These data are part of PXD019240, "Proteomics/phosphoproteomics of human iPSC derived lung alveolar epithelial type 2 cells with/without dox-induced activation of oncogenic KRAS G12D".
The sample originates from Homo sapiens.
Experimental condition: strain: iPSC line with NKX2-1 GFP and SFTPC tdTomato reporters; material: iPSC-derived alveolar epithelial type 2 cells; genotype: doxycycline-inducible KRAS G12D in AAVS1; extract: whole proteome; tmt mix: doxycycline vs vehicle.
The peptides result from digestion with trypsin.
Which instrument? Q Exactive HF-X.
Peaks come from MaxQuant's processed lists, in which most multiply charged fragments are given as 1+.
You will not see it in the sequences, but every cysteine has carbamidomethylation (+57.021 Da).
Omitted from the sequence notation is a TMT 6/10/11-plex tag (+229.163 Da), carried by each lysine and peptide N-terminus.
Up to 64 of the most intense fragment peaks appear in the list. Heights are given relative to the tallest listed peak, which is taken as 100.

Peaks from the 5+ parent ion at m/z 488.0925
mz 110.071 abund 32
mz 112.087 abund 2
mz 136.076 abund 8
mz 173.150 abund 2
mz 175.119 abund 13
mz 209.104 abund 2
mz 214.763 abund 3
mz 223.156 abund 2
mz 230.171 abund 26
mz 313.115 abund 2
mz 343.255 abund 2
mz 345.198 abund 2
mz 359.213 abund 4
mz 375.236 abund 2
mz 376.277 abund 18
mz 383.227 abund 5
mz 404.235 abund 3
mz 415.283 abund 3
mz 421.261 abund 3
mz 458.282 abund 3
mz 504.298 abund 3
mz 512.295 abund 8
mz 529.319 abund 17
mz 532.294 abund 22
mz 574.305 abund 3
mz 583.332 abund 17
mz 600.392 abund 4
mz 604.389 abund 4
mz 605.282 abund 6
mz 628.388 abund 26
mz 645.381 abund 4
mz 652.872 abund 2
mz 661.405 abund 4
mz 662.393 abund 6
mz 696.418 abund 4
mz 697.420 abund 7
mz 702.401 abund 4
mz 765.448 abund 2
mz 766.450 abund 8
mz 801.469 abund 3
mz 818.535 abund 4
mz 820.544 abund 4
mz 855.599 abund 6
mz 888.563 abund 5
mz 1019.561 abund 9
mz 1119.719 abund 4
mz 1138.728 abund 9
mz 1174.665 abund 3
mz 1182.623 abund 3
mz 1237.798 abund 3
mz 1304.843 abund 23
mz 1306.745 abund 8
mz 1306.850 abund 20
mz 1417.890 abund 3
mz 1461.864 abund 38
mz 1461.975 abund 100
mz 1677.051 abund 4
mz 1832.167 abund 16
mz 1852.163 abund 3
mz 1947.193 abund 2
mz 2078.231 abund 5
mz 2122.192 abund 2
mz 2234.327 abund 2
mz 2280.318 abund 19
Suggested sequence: EMN[+0.9840]GKYVGSRPIKLR, 0.90
Modified residues: deamidation on N3 | Molecular formula: C100[13C]12H189N26[15N]3O28S | Calculated mass: 2435.4291 Da | Explained intensity: 19% | Bonds covered: 7 of 14 | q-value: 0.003 | Protein: RNA-binding protein 42 (RBM42, Q9BTD8) | Protein positions: 441-455 | Taxon: Homo sapiens
Ions assigned: 112.087 is imm(R-NH3); 136.076 is imm(Y); 175.119 is y1; 230.171 is whole tag; 359.213 is b1; 605.282 is b3; 855.599 is y5; 1019.561 is b5; 1138.728 is y8-NH3; 1182.623 is b6; 1237.798 is y9-NH3; 1417.890 is y10; 1832.167 is y12; 1947.193 is y13; 2078.231 is y14